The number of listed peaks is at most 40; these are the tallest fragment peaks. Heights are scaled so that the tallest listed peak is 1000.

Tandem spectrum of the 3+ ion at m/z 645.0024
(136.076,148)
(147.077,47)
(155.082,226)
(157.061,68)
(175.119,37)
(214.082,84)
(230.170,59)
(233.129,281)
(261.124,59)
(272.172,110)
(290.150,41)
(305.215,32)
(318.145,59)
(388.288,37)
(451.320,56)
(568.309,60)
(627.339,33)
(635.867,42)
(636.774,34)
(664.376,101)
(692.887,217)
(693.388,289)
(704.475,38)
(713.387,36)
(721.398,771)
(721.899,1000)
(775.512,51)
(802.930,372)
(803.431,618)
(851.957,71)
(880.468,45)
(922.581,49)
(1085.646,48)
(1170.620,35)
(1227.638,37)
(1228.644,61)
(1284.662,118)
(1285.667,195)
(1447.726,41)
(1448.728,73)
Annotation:
y1 +R: 175.119
y2 +P: 272.172
y3 +K(tmtpro): 704.475
y4 +A: 775.512
y5 +F: 922.581
y6 +Y: 1085.646
y8^2 +GQ: 635.867
y9^2 +G: 664.376
y10^2 +G: 692.887
y11^2 +G: 721.398
y12^2 +Y: 802.930
b2-H2O: 157.061
b3-H2O: 214.082
a2: 147.077
int(GPY): 318.145
immonium Y: 136.076
tag ion: 305.215
y10^2 iso1: 693.388
y11^2 iso1: 721.899
y12^2 iso1: 803.431
Rank 1: SSGPYGGGGQYFAK(tmtpro)PR - almost certain, 99%
Modifications: a TMTpro tag on K14
Formula: C81[13C]7H130N22[15N]2O25
Monoisotopic mass: 1931.9815 Da
Error: +2.0 ppm
Share of listed intensity explained: 72%
Bonds covered: 11 of 15
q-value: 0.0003
Species: Mus musculus
Precursor neutral mass: 1931.985 Da

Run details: Sample species: Mus musculus. Sample conditions: material: heart. Proteins were subjected to digestion with trypsin. The measurements used Orbitrap Fusion Lumos as the mass spectrometer and HCD for fragmentation.